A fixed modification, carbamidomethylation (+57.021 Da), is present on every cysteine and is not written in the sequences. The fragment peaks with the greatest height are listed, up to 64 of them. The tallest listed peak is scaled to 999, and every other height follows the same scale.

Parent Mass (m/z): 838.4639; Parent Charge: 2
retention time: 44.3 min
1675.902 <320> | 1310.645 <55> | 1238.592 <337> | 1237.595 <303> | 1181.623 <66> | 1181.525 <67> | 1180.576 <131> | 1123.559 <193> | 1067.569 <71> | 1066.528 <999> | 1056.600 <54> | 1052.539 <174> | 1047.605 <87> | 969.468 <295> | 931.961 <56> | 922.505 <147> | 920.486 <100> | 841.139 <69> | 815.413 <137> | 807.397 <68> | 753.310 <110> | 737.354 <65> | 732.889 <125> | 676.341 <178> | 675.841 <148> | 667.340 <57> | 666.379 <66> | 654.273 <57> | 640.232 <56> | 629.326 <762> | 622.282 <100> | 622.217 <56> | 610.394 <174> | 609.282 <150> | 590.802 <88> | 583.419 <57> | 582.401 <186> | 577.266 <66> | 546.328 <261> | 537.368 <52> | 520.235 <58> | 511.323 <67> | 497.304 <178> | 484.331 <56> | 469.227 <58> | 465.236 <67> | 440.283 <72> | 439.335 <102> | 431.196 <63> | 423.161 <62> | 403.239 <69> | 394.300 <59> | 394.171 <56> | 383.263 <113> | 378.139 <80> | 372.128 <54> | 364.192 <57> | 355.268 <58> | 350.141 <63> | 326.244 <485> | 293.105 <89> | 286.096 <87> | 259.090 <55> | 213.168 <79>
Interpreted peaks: 629.326 (y5) | 815.413 (y6) | 969.468 (y8) | 1066.528 (y9) | 1123.559 (y10) | 1180.576 (y11) | 590.802 (y11++) | 1237.595 (y12) | 675.841 (y13++) | 326.244 (b3) | 439.335 (b4) | 610.394 (b7) | 1047.605 (b11) | 667.340 (y13-NH3++) | 582.401 (a7) | 676.341 (y13++ M+1) | 1238.592 (y12 M+1)
Suggested sequence: VLLIGGGPPGWPEDLR, probability 99%
Modifications: none
Molecular formula: C78H122N20O21
Mass error: +2.3 ppm
Backbone bonds with an ion: 8 of 15
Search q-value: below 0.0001
Protein's organism: Caulobacter vibrioides
Residues the ladder does not order: V1-L3, P9-G10, P12-R16

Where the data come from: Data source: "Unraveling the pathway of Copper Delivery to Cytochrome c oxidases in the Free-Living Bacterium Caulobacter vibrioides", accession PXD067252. Origin (species): Caulobacter vibrioides NA1000. The sample: strain: NA1000; material: whole cells. Proteins were cut into peptides with trypsin. Analysis was carried out on timsTOF Pro.